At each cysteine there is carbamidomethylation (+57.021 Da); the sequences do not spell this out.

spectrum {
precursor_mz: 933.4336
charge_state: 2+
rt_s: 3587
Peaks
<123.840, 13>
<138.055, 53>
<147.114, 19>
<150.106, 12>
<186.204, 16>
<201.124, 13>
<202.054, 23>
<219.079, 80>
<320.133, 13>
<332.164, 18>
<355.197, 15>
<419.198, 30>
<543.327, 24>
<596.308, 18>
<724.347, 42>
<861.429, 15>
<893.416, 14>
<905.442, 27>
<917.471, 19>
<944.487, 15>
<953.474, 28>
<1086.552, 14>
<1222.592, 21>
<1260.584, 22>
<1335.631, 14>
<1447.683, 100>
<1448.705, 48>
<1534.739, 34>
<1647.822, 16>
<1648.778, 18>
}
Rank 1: AM(+15.99)ISPQDYTGENPLWK
Confidence in the match: high
Lower-ranked matches: none found
Chemical formula: C83H124N20O27S
Theoretical neutral mass: 1864.8666 Da
Share of listed intensity explained: 54%
Backbone bonds with an ion: 7 of 15
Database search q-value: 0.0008
Protein: DNA, SC103 (AO090103000376, Q2TY64)
Position in protein: 339-354
Residues whose order the peaks leave open: A1-M2, P5-Q6, D7-Y8, T9-N12, P13-W15
Peaks accounted for:
147.114 → y1
201.124 → internal IS
219.079 → b2
332.164 → b3
355.197 → b4-CH4SO
419.198 → b4
543.327 → y4
724.347 → y12++
944.487 → y8
1222.592 → y10
1447.683 → y12
1534.739 → y13
1647.822 → y14

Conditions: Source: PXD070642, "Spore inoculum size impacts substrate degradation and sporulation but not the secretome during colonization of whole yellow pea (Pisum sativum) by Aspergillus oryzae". Species listed for the study: Lathyrus oleraceus and Aspergillus oryzae RIB40. Conditions of this sample: material: aqueous extract of colonized pea; time: 7 days; medium: whole yellow pea (solid-state fermentation). enzyme=trypsin. Data were collected on Orbitrap Exploris 480.